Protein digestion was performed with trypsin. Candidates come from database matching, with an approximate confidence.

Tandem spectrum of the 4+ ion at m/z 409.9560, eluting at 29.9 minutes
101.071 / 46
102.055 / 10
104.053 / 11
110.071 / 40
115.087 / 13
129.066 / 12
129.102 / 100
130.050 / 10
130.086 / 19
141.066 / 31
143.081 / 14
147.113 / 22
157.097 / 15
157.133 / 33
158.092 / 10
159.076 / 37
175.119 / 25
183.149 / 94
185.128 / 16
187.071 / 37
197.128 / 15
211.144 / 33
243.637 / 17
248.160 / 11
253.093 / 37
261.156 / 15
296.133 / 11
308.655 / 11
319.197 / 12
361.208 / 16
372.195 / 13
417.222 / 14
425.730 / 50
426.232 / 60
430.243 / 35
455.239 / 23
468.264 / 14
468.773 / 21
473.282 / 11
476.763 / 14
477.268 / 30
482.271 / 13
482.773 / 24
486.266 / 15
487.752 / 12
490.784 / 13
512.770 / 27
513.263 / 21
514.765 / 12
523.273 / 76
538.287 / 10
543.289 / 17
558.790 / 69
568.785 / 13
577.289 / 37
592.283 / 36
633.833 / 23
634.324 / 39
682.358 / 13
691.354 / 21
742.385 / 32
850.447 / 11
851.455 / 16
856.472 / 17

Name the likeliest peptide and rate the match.
ADSPLESGTRHPQGGK, 99%

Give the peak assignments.
  147.113 y1
  261.156 y3
  486.266 y5
  243.637 y5^2
  512.770 y10^2
  577.289 y11^2
  633.833 y12^2
  682.358 y13^2
  455.239 y13^3
  187.071 b2
  129.102 y1-H2O
  130.086 y1-NH3
  159.076 a2
  101.071 imm Q
  102.055 imm E
  110.071 imm H
Likely also present: KKGQHAAEIQPLAQSHATK [z=5] - y2 248.160, y3 319.197, y5 543.289, y7 742.385, b8 850.447